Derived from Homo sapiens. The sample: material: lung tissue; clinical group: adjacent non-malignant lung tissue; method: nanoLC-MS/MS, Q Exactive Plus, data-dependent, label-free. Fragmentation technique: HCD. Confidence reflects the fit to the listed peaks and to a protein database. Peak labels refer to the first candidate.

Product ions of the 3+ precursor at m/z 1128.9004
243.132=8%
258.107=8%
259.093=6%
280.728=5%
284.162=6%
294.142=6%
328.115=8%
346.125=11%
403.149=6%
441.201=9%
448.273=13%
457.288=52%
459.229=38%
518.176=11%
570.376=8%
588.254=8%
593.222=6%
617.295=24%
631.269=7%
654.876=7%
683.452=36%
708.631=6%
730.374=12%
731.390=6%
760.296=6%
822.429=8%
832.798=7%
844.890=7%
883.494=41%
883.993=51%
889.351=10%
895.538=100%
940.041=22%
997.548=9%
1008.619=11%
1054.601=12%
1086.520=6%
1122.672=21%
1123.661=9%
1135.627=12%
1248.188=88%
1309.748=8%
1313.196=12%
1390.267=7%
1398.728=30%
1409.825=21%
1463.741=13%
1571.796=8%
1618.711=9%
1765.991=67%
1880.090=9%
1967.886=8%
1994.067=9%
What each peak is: b2+ 243.132, int EE 259.093, int SEE-H2O 328.115, int SEE 346.125, int SEEG 403.149, b4-H2O+ 441.201, y8++ 448.273, y4+ 457.288, y5+ 570.376, b5+ 588.254, int PQYLD 617.295, y12++ 654.876, y6+ 683.452, int PQYLDL 730.374, b7+ 760.296, y17++ 883.494, y17++ M+1 883.993, b8+ 889.351, y8+ 895.538, y18++ 940.041, y19++ 997.548, y9+ 1008.619, y10+ 1122.672, y21++ 1135.627, y23++ 1248.188, y26++ 1398.728, y13+ 1409.825, b14+ 1618.711, y17+ 1765.991, y19+ 1994.067
Likeliest peptide: ELSEEGDEPQYLDLPSTATSVNIPDLLPGRK picked at isotope +1
Probability correct: 90%
PTMs: none
Calculated mass: 3382.6780 Da
Explained intensity: 77%
Bond coverage: 16 of 30
Protein: Fibronectin (FN1, P02751)
Protein's organism: Homo sapiens
Stretches of unproven order: E1-L2, S3-E5, G6-D7, P9-Q10, Y11-L12, P15-A18, S20-V21, P24-D25, P28-K31